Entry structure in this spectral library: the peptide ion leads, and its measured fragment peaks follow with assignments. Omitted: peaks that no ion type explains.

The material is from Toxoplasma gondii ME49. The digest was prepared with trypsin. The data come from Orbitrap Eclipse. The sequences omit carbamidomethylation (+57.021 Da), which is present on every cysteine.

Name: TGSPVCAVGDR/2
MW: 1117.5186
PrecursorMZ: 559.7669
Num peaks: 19
131.08 5 a2
159.08 26 b2
169.13 24 int(PV-CO)
175.12 18 y1
185.09 8 int(SP)
197.13 11 int(PV)
246.11 9 b3
347.17 16 y3
437.22 43 y8++
446.23 9 y4
471.73 10 y9-H2O++
480.73 8 y9++
517.27 22 y5
550.77 5 prec-H2O++
677.31 100 y6
776.38 35 y7
873.43 61 y8
960.45 6 y9
1017.47 5 y10
Probability: 0.99